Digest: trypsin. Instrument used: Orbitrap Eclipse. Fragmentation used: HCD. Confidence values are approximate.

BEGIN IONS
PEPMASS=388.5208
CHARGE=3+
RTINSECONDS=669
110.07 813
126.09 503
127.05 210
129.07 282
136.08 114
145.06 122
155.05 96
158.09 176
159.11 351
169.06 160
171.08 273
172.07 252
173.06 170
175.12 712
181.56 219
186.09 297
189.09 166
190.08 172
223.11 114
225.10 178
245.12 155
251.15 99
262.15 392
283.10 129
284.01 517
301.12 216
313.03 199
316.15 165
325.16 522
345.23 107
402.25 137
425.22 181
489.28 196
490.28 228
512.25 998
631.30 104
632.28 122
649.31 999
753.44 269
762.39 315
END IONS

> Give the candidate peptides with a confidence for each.
TDGQIHSYSR, high, 99%

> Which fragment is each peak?
110.07 = imm(H), 136.08 = imm(Y), 145.06 = int DG-CO, 158.09 = y1-NH3, 173.06 = int DG, 175.12 = y1, 186.09 = int GQ, 189.09 = a2, 225.10 = int HS, 245.12 = y2-NH3, 251.15 = int IH, 262.15 = y2, 301.12 = int DGQ, 316.15 = y5-H2O++, 325.16 = y5++, 425.22 = y3, 512.25 = y4, 631.30 = y5-H2O, 632.28 = y5-NH3, 649.31 = y5, 762.39 = y6

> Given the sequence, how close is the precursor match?
Error +3.3 ppm vs. calculated m/z 388.5195.

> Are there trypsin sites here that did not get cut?
None present.

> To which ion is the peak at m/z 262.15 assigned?
Peak m/z 262.15 -> y2: the last 2 residues (SR), charge 1+.

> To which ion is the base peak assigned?
Assignment for m/z 649.31: y5, i.e. the last 5 residues (HSYSR), charge 1+.